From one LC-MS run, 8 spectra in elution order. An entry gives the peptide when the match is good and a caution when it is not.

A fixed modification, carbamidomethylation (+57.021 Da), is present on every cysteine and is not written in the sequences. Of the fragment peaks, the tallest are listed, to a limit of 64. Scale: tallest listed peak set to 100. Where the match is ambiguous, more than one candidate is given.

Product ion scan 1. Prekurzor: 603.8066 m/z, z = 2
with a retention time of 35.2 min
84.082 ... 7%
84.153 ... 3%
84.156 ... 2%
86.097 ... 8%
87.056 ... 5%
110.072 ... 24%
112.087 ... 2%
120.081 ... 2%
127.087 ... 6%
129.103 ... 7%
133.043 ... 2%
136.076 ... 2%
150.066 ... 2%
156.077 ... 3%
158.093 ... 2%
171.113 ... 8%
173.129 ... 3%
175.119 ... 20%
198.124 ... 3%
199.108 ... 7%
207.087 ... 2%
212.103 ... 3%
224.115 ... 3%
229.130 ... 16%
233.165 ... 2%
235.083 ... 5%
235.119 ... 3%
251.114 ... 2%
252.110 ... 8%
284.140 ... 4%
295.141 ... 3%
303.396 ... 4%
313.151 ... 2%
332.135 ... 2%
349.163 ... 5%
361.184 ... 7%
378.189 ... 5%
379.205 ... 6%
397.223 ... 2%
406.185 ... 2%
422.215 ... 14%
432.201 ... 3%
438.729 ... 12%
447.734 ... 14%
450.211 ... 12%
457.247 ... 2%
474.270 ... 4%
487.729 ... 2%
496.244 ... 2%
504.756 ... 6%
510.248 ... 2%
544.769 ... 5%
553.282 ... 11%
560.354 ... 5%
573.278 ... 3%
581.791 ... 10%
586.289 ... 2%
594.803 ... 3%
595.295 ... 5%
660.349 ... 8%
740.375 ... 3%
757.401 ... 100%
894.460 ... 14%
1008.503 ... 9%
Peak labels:
* 175.119 = y1 +R
* 361.184 = y3 +GE
* 474.270 = y4 +I
* 660.349 = y5 +W
* 757.401 = y6 +P
* 379.205 = y6(2+)
* 894.460 = y7 +H
* 447.734 = y7(2+)
* 1008.503 = y8 +N
* 504.756 = y8(2+)
* 553.282 = y9(2+) +P
* 199.108 = b2 +TP
* 313.151 = b3 +N
* 450.211 = b4 +H
* 158.093 = y1-NH3
* 740.375 = y6-NH3
* 438.729 = y7-H2O(2+)
* 496.244 = y8-NH3(2+)
* 544.769 = y9-NH3(2+)
* 295.141 = b3-H2O
* 432.201 = b4-H2O
* 171.113 = a2
* 422.215 = a4
* 594.803 = parent-H2O(2+)
* 595.295 = parent-NH3(2+)
* 212.103 = internal PN
* 224.115 = internal NH-CO
* 235.119 = internal HP
* 252.110 = internal NH
* 284.140 = internal PW
* 349.163 = internal PNH
* 397.223 = internal PWI
* 86.097 = imm(L/I)
* 87.056 = imm(N)
* 110.072 = imm(H)
* 112.087 = imm(R-NH3)
Best hit: TPNHPWIGER
Certainty: high, 99%
Other possibilities: none close

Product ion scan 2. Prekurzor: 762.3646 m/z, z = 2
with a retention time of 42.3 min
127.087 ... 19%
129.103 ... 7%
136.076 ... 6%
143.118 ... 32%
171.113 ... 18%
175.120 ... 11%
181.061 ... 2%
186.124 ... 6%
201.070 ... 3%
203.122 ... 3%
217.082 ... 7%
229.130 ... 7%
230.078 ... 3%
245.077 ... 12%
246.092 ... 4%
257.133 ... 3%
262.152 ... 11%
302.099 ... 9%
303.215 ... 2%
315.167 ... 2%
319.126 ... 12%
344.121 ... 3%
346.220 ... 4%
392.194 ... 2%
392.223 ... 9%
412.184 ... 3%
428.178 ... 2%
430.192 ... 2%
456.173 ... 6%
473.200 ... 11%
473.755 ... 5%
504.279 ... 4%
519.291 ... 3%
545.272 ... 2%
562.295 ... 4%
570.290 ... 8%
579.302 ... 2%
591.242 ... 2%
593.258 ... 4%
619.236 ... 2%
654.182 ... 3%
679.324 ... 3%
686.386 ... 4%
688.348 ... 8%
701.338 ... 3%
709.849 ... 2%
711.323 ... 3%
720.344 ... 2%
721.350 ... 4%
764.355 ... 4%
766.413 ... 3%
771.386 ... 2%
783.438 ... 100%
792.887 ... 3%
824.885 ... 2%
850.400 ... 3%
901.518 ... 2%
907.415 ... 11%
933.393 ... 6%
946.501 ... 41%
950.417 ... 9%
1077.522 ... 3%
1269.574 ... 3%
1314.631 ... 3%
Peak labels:
* 175.120 = y1 +R
* 303.215 = y2 +K
* 519.291 = y4 +SE
* 721.350 = y6 +SD
* 850.400 = y7 +E
* 907.415 = y8 +G
* 1077.522 = y10 +GI
Best hit: IAMMGIGESDSEKR
Certainty: medium, 80%
Other possibilities: none close

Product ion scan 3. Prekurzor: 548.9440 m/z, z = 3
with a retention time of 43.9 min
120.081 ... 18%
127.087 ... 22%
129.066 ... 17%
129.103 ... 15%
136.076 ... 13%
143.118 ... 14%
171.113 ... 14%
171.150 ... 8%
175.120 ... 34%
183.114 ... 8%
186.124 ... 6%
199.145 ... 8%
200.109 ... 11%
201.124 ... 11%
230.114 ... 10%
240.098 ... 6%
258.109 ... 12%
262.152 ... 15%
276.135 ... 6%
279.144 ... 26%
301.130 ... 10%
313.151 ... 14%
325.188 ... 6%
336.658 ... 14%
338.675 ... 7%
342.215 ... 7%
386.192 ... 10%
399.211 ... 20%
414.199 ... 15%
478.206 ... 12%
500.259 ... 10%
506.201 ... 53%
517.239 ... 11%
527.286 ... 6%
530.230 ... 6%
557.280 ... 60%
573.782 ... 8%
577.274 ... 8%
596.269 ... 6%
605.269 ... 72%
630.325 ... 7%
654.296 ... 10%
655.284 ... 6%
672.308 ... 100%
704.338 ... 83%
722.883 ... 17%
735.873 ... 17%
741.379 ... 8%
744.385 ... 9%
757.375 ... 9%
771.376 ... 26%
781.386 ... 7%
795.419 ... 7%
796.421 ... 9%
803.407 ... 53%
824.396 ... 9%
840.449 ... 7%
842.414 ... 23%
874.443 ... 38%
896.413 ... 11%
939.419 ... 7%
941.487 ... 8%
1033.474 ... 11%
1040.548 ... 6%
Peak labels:
* 175.120 = y1 +R
* 262.152 = y2 +S
* 399.211 = y3 +H
* 200.109 = y3(2+)
* 500.259 = y4 +T
* 557.280 = y5 +G
* 279.144 = y5(2+)
* 672.308 = y6 +D
* 336.658 = y6(2+)
* 771.376 = y7 +V
* 386.192 = y7(2+)
* 842.414 = y8 +A
* 941.487 = y9 +V
* 1040.548 = y10 +V
* 240.098 = b3 +AN[Ammonia-loss]A
* 506.201 = b5 +EH
* 605.269 = b6 +V
* 704.338 = b7 +V
* 803.407 = b8 +V
* 874.443 = b9 +A
* 654.296 = y6-H2O
* 655.284 = y6-NH3
* 824.396 = y8-H2O
* 630.325 = y12-NH3(2+)
* 478.206 = a5
* 577.274 = a6
* 143.118 = internal VA-CO
* 171.113 = internal VA
* 171.150 = internal VV-CO
* 199.145 = internal VV
Best hit: AN[Ammonia-loss]AEHVVVAVDGTHSR
Certainty: medium, 70%
Other possibilities: none close

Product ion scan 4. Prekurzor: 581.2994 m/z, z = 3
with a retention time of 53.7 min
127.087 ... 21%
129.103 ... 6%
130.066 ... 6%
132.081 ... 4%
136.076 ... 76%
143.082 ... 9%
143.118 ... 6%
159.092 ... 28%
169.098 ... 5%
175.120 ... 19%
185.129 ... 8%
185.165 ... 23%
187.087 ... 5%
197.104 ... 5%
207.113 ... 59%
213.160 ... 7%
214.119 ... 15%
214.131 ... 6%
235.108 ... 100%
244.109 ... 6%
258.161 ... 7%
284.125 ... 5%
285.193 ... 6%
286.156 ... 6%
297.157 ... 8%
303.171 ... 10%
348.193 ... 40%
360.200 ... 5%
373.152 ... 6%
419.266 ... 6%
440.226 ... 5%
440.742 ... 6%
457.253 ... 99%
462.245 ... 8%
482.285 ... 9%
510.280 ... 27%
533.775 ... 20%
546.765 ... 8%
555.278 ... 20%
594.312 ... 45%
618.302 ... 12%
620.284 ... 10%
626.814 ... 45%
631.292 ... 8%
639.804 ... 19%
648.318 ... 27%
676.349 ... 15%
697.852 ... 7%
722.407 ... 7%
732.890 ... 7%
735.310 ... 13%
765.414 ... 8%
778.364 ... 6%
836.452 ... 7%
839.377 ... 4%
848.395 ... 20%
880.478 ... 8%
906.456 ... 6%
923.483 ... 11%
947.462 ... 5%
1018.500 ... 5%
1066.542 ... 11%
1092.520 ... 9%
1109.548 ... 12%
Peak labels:
* 175.120 = y1 +R
* 360.200 = y3 +GQ
* 457.253 = y4 +P
* 594.312 = y5 +H
* 765.414 = y6 +K[Carbamyl]
* 836.452 = y7 +A
* 923.483 = y8 +S
* 462.245 = y8(2+)
* 1109.548 = y10 +GE
* 555.278 = y10(2+)
* 648.318 = y11(2+) +W
* 697.852 = y12(2+) +V
* 235.108 = b2 +YA
* 348.193 = b3 +L
* 440.226 = y4-NH3
* 906.456 = y8-NH3
* 1092.520 = y10-NH3
* 546.765 = y10-NH3(2+)
* 639.804 = y11-NH3(2+)
* 207.113 = a2
* 185.129 = internal AL
* 185.165 = internal LV-CO
* 213.160 = internal LV
* 244.109 = internal WG
* 258.161 = internal VW-CO
* 286.156 = internal VW
* 373.152 = internal WGE
* 136.076 = imm(Y)
* 159.092 = imm(W)
Best hit: YALVWGESAK[Carbamyl]HPGQR
Certainty: fairly high, 90%
Other possibilities: none close

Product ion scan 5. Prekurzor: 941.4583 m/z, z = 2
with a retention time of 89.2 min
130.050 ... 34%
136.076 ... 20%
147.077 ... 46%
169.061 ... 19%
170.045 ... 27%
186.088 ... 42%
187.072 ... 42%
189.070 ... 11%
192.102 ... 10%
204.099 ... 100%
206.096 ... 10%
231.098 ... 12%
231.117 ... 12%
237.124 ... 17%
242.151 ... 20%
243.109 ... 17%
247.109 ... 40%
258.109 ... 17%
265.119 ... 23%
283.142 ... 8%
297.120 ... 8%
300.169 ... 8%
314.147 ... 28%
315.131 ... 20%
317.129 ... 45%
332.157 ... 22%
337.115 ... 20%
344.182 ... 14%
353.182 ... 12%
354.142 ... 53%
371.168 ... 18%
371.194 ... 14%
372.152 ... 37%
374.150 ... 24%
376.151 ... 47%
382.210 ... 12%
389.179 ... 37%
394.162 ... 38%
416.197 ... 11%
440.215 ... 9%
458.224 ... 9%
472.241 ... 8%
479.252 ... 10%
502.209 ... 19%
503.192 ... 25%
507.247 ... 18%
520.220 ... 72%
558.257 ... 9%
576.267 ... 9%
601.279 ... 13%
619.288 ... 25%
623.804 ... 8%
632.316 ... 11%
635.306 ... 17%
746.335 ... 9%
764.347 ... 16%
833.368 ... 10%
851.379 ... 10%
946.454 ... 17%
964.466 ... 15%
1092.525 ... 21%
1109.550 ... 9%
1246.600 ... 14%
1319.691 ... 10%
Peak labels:
* 147.077 = y1 +Q
* 204.099 = y2 +G
* 332.157 = y3 +Q
* 389.179 = y4 +G
* 520.220 = y5 +M
* 619.288 = y6 +V
* 265.119 = b2 +YT
* 394.162 = b3 +E
* 507.247 = b4 +L
* 635.306 = b5 +Q
* 764.347 = b6 +E
* 851.379 = b7 +S
* 964.466 = b8 +L
* 1092.525 = b9 +Q
* 632.316 = b10(2+) +K[Carbamyl]
* 130.050 = y1-NH3
* 186.088 = y2-H2O
* 187.072 = y2-NH3
* 314.147 = y3-H2O
* 315.131 = y3-NH3
* 371.168 = y4-H2O
* 372.152 = y4-NH3
* 503.192 = y5-NH3
* 247.109 = b2-H2O
* 376.151 = b3-H2O
* 746.335 = b6-H2O
* 833.368 = b7-H2O
* 946.454 = b8-H2O
* 1246.600 = b10-NH3
* 623.804 = b10-NH3(2+)
* 237.124 = a2
* 479.252 = a4
* 189.070 = internal MG
* 231.098 = internal TE
* 231.117 = internal VM
* 242.151 = internal LQ
* 243.109 = internal GQG
* 258.109 = internal QE
* 300.169 = internal QK[Carbamyl]
* 317.129 = internal MGQ
* 344.182 = internal TEL
* 353.182 = internal ELQ-H2O
* 371.194 = internal ELQ
* 374.150 = internal MGQG
* 416.197 = internal VMGQ
* 458.224 = internal LQES
* 472.241 = internal TELQ
* 136.076 = imm(Y)
Best hit: YTELQESLQK[Carbamyl]VMGQGQ
Certainty: fairly high, 90%
Other possibilities: none close

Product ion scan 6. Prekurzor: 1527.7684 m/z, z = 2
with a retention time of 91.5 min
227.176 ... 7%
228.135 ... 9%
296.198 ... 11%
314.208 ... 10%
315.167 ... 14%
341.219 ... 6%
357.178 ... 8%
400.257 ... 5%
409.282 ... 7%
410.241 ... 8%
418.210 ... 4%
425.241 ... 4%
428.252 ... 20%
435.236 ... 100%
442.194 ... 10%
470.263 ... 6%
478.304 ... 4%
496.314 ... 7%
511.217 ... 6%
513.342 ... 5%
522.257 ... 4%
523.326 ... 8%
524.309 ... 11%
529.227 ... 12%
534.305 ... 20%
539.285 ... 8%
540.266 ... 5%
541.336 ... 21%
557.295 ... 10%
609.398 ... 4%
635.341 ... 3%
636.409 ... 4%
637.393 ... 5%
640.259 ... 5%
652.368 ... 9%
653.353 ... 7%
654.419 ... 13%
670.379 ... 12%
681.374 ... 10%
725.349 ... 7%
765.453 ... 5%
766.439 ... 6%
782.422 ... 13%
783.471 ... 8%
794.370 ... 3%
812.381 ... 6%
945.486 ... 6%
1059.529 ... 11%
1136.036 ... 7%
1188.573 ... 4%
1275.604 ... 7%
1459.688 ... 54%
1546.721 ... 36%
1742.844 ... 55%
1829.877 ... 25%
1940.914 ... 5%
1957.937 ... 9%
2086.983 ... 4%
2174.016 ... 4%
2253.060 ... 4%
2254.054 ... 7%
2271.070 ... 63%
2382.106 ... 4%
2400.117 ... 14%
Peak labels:
* 435.236 = y3 +PYR
* 534.305 = y4 +V
* 681.374 = y5 +F
* 782.422 = y6 +T
* 945.486 = y7 +Y
* 1059.529 = y8 +N
* 1188.573 = y9 +E
* 1275.604 = y10 +S
* 1459.688 = y12 +PS
* 1546.721 = y13 +S
* 1742.844 = y15 +PV
* 1829.877 = y16 +S
* 1957.937 = y17 +Q
* 2086.983 = y18 +E
* 2174.016 = y19 +S
* 2271.070 = y20 +P
* 1136.036 = y20(2+)
* 2400.117 = y21 +E
* 227.176 = b2 +II
* 314.208 = b3 +S
* 541.336 = b5 +LN
* 654.419 = b6 +I
* 783.471 = b7 +E
* 418.210 = y3-NH3
* 1940.914 = y17-NH3
* 2253.060 = y20-H2O
* 2382.106 = y21-H2O
* 296.198 = b3-H2O
* 409.282 = b4-H2O
* 523.326 = b5-H2O
* 524.309 = b5-NH3
* 636.409 = b6-H2O
* 637.393 = b6-NH3
* 765.453 = b7-H2O
* 766.439 = b7-NH3
* 513.342 = a5
* 228.135 = internal LN
* 315.167 = internal SLN
* 341.219 = internal LNI
* 357.178 = internal NIE
* 428.252 = internal ISLN
* 442.194 = internal PSEQ
* 470.263 = internal LNIE
* 529.227 = internal PSEQS
* 2254.054 = y20-H2O isotope
Best hit: IISLNIEPSEQSPVSPSSENYTFVPYR as its M+1 isotope
Certainty: high, 99%
Other possibilities: none close

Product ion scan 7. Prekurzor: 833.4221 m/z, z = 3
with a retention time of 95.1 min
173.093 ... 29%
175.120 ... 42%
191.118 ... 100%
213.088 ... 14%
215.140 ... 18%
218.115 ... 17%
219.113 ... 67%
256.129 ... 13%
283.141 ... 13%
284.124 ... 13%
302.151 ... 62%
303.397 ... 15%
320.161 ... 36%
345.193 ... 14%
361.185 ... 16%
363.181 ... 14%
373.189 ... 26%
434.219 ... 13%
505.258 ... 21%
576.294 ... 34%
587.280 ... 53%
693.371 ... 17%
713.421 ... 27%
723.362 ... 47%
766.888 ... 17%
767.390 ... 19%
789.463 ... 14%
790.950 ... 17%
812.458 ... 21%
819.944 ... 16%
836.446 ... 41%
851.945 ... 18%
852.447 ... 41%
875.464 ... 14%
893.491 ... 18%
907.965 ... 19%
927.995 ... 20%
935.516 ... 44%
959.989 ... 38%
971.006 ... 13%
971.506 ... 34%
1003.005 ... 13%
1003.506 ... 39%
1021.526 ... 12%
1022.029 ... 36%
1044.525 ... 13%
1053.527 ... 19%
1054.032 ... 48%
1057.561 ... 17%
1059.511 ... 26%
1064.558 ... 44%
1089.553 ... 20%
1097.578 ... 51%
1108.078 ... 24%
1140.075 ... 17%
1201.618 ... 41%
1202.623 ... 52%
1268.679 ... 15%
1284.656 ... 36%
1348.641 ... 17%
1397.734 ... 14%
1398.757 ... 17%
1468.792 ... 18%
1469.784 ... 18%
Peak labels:
* 175.120 = y1 +R
* 363.181 = y3 +GM
* 434.219 = y4 +A
* 505.258 = y5 +A
* 576.294 = y6 +A
* 723.362 = y7 +F
* 836.446 = y8 +L
* 935.516 = y9 +V
* 1064.558 = y10 +E
* 1201.618 = y11 +H
* 1348.641 = y12 +M[Oxidation]
* 766.888 = y14(2+) +AL
* 851.945 = y16(2+) +GL
* 1003.005 = y19(2+) +SSQ
* 1053.527 = y20(2+) +T
* 219.113 = b2 +AF
* 320.161 = b3 +T
* 1284.656 = y12-CH4SO
* 1397.734 = y13-CH4SO
* 819.944 = y16-CH4SO(2+)
* 971.006 = y19-CH4SO(2+)
* 1021.526 = y20-CH4SO(2+)
* 1044.525 = y20-H2O(2+)
* 302.151 = b3-H2O
* 373.189 = b4-H2O
* 191.118 = a2
* 173.093 = internal TA
* 361.185 = internal FAAA
* 767.390 = y14(2+) isotope
* 852.447 = y16(2+) isotope
* 971.506 = y19-CH4SO(2+) isotope
* 1003.506 = y19(2+) isotope
* 1022.029 = y20-CH4SO(2+) isotope
* 1054.032 = y20(2+) isotope
* 1202.623 = y11 isotope
Best hit: AFTATSSQGLALM[Oxidation]HEVLFAAAGMR as its M+2 isotope
Certainty: fairly high, 95%
Other possibilities: none close

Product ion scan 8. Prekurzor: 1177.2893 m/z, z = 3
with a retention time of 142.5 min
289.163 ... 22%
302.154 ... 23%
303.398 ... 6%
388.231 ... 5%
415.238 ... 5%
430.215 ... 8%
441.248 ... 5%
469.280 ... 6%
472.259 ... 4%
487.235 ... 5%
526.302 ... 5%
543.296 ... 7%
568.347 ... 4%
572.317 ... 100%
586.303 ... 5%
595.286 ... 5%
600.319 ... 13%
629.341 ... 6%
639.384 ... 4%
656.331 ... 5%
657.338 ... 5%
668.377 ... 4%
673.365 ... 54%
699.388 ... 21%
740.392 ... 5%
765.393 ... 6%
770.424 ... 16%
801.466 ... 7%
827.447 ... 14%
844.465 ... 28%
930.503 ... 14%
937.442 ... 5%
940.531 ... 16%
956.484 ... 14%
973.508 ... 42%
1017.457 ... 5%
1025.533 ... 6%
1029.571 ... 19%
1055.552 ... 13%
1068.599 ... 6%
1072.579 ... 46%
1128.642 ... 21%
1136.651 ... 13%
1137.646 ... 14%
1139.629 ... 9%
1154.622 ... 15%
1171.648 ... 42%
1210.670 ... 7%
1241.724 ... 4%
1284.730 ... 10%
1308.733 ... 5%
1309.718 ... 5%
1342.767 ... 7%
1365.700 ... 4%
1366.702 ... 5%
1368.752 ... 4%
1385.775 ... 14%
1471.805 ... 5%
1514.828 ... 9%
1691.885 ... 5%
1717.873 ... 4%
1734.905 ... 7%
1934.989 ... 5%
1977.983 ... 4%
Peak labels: no ion series assigned
Best hit: not identified

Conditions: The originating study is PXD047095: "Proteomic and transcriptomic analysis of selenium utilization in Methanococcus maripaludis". Source organism: Methanococcus maripaludis. The study asks which genes and proteins of the methanogenic archaeon Methanococcus maripaludis respond to selenium supply. Five replicate cultures grown with selenite (culture 0) were serially passaged eight times in selenium-free medium (cultures 1 to 8), and the proteome and transcriptome of selenium-adequate and selenium-depleted cells were compared. Selenium sources and putative transporter mutants were further tested with a reporter strain. Sample details: strain: JJ (DSM 2067); genome: CP026606; material: cells; medium: McSe medium. Protein cleavage by trypsin. The measurements used Q Exactive as the mass spectrometer and HCD for fragmentation.